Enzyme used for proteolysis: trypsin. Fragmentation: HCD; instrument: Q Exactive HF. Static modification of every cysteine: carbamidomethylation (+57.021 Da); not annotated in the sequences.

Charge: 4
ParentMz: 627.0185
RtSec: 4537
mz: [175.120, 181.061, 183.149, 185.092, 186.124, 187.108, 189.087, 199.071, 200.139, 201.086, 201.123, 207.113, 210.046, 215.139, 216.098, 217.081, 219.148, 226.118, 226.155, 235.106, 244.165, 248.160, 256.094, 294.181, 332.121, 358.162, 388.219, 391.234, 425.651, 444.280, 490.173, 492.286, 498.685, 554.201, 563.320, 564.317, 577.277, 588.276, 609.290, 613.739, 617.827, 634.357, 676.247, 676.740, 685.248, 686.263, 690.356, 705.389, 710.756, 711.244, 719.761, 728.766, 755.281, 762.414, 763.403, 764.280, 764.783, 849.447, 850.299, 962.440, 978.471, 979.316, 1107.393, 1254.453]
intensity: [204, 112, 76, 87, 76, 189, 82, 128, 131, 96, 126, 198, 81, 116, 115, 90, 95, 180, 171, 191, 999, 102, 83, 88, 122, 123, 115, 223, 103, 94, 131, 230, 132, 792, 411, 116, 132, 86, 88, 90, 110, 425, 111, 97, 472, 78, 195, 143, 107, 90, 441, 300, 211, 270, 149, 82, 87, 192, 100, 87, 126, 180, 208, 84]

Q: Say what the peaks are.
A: 244.165 = y2 | 391.234 = y3 | 492.286 = y4 | 563.320 = y5 | 634.357 = y6 | 705.389 = y7 | 762.414 = y8 | 849.447 = y9 | 217.081 = b2 | 850.299 = b7 | 425.651 = b7^2 | 490.173 = b8^2 | 1107.393 = b9 | 554.201 = b9^2 | 1254.453 = b10 | 685.248 = b11^2 | 728.766 = b12^2 | 764.280 = b13^2 | 226.155 = y2-18 | 199.071 = b2-18 | 676.247 = b11-18^2 | 676.740 = b11-17^2 | 719.761 = b12-18^2 | 755.281 = b13-18^2 | 189.087 = a2 | 201.086 = internal-AE | 216.098 = internal-SGA | 764.783 = b13^2 M+1

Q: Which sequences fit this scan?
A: SEDHHDEEQFDSAESGAAATFPK
Probability: 99%

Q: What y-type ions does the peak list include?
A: y2, y3, y4, y5, y6, y7, y8 and y9.

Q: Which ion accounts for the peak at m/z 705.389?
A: At m/z 705.389 the ion is y7, which denotes the last 7 residues (AAATFPK), charge 1+.

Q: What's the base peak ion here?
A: That peak, m/z 244.165, is y2: the last 2 residues (PK), charge 1+.